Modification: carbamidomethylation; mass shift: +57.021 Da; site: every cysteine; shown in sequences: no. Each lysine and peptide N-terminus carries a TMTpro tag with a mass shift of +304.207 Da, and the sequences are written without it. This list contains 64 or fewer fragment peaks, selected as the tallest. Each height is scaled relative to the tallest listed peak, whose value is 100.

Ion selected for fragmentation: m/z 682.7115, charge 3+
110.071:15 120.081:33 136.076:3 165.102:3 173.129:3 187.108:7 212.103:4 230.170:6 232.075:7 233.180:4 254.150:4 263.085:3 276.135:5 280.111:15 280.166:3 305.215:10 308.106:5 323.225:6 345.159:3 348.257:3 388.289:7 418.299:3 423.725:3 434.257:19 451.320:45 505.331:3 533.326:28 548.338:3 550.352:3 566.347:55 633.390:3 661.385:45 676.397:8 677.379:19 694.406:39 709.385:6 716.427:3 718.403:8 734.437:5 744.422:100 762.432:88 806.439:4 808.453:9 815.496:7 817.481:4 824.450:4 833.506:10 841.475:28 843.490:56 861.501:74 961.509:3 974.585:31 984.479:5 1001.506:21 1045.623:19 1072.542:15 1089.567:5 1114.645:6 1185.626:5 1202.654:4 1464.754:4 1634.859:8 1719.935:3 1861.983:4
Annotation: 451.32 is y(1) +K; 566.35 is y(2) +D; 694.41 is y(3) +Q; 841.48 is y(4) +F; 1001.51 is y(5) +C; 1072.54 is y(6) +A; 1185.63 is y(7) +L; 434.26 is b(1) +E; 533.33 is b(2) +V; 661.39 is b(3) +Q; 762.43 is b(4) +T; 861.50 is b(5) +V; 974.59 is b(6) +L; 1045.62 is b(7) +A; 548.34 is y(2)-H2O; 676.40 is y(3)-H2O; 677.38 is y(3)-NH3; 824.45 is y(4)-NH3; 984.48 is y(5)-NH3; 744.42 is b(4)-H2O; 843.49 is b(5)-H2O; 505.33 is a(2); 633.39 is a(3); 734.44 is a(4); 833.51 is a(5); 232.08 is int AC; 276.14 is int FQ; 280.11 is int CF-CO; 308.11 is int CF; 345.16 is int LAC; 120.08 is imm. F; 305.22 is whole tag
Best match: EVQTVLACFQDK
Certainty: high
Alternatives: none
Elemental formula: C78[13C]14H150N18[15N]4O27S
Explained intensity: 83%
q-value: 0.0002
Protein match: Phosphodiesterase (Pde8a, Q76KC6)
Protein positions: 106-117
Species: Rattus norvegicus

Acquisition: The sample material stems from Rattus norvegicus. Experimental condition: material: hippocampus; time: aged (70 weeks old at start); tmt mix: ethanol gavage and water gavage rats; fraction: 6. Digestion: trypsin. The instrument in this experiment was Q Exactive HF.